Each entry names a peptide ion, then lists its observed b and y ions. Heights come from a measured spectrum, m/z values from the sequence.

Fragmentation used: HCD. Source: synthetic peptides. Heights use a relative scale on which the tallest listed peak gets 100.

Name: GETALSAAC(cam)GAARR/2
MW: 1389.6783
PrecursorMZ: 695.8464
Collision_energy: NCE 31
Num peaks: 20
175.119 51 y1
187.071 17 b2
288.119 22 b3
359.156 31 b4
416.714 7 y8(2+)
460.230 11 y9(2+)
472.240 11 b5
516.772 8 y10(2+)
552.291 11 y11(2+)
559.272 8 b6
602.814 100 y12(2+)
630.309 4 b7
667.336 5 y13(2+)
690.346 12 y6
701.346 6 b8
761.384 12 y7
832.421 13 y8
919.453 25 y9
1032.537 10 y10
1216.574 27 b13

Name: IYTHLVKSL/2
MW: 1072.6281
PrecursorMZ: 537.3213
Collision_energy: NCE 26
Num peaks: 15
132.102 33 y1
219.134 88 y2
277.155 54 b2
347.229 33 y3
348.724 21 y6(2+)
399.248 100 y7(2+)
471.774 80 b8(2+)
480.779 53 y8(2+)
559.381 30 y5
628.345 40 b5
696.440 30 y6
727.414 70 b6
797.488 77 y7
855.509 36 b7
960.551 48 y8

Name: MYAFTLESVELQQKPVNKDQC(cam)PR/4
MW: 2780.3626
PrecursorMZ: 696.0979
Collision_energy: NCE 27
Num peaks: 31
295.111 93 b2
366.148 73 b3
459.217 3 y7(2+)
537.619 4 y13(3+)
557.277 22 y9(2+)
560.261 13 y4
580.633 7 y14(3+)
613.656 6 y15(3+)
621.325 13 y10(2+)
642.667 29 y16(3+)
675.288 8 y5
685.354 20 y11(2+)
685.681 35 y17(3+)
723.376 43 y18(3+)
741.377 8 b19(3+)
749.383 21 y12(2+)
757.058 83 y19(3+)
803.383 5 y6
805.925 32 y13(2+)
806.081 68 y20(3+)
829.760 100 y21(3+)
870.446 60 y14(2+)
884.115 23 y22(3+)
917.426 5 y7
919.981 23 y15(2+)
943.423 5 b8
963.497 68 y16(2+)
1028.018 60 y17(2+)
1084.560 25 y18(2+)
1113.547 15 y9
1135.084 16 y19(2+)

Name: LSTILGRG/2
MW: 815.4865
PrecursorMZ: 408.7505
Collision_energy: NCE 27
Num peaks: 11
201.123 20 b2
232.140 1 y2
258.169 7 y5(2+)
289.162 30 y3
302.171 5 b3
308.692 2 y6(2+)
402.246 100 y4
415.255 2 b4
515.330 48 y5
616.378 83 y6
703.410 68 y7

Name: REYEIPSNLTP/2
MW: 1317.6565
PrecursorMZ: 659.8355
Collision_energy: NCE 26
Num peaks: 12
116.071 72 y1
217.118 34 y2
394.701 8 b6(2+)
551.780 44 b9(2+)
578.257 12 b4
602.304 87 b10(2+)
628.330 9 y6
691.341 100 b5
875.426 12 b7
989.469 77 b8
1102.553 63 b9
1203.600 100 b10

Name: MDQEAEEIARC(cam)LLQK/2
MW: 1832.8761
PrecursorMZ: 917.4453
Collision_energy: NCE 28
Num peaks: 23
147.113 43 y1
247.075 7 b2
275.171 43 y2
375.133 17 b3
388.255 30 y3
504.176 22 b4
575.213 11 b5
661.370 18 y5
667.279 27 b11(2+)
723.821 12 b12(2+)
730.382 23 y12(2+)
780.363 18 b13(2+)
794.412 100 y13(2+)
817.471 20 y6
888.508 28 y7
1001.592 21 y8
1130.635 24 y9
1173.521 22 b10
1330.715 25 y11
1446.635 26 b12
1459.757 38 y12
1559.719 51 b13
1687.778 23 b14

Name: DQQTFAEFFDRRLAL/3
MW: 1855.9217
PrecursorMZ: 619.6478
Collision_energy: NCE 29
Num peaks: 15
132.102 3 y1
203.139 1 y2
244.093 15 b2
314.716 8 y5(2+)
372.151 2 b3
372.230 1 y6(2+)
445.764 1 y7(2+)
473.199 1 b4
519.298 6 y8(2+)
583.819 6 y9(2+)
619.338 100 y10(2+)
628.425 5 y5
692.872 19 y11(2+)
743.396 45 y12(2+)
807.425 48 y13(2+)